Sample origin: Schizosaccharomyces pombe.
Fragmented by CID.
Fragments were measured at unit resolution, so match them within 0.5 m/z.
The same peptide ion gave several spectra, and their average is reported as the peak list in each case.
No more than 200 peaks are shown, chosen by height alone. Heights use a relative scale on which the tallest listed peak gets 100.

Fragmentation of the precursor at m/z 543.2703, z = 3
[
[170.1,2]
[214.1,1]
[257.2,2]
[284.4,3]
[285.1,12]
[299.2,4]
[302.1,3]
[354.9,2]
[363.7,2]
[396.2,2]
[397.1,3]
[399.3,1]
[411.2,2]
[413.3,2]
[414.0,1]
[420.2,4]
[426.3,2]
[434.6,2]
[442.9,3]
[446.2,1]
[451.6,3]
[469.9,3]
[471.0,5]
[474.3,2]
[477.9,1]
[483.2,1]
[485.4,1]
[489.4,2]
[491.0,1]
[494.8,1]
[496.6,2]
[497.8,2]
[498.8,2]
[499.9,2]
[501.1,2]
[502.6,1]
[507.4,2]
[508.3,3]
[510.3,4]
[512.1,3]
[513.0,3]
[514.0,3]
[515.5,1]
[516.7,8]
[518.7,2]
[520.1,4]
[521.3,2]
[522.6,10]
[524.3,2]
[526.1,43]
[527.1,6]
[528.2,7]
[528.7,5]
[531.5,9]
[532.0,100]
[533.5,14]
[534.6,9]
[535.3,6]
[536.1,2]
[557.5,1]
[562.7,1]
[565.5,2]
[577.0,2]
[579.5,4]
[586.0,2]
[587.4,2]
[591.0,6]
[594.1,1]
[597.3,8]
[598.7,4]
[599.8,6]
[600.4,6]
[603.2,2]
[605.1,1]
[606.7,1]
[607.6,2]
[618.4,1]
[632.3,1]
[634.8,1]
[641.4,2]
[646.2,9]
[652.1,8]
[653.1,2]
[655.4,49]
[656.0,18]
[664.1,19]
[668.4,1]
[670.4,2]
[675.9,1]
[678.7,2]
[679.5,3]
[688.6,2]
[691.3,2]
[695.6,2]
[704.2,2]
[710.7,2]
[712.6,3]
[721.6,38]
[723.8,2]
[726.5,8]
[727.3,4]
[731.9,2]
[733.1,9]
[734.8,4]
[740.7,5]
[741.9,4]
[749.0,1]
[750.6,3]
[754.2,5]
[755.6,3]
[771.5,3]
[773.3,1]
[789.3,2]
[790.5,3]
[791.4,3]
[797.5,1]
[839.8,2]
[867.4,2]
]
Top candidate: WDQEETLESLIHK
Chance of being right: 0.99
Elemental formula: C72H110N18O25 | Calculated monoisotopic mass: 1626.7890 Da | Source protein: Uncharacterized protein C688.03c (SPAC688.03c, Q9P6M2) | Location: 144-156 | Order taken from the database: Q3-L7, L10-K13
Fragment assignments:
510.3 y4
597.3 y5
726.5 y6
721.6 y12++
302.1 b2
516.7 b8++
285.1 b2-NH3
664.1 y11++ or b11-H2O++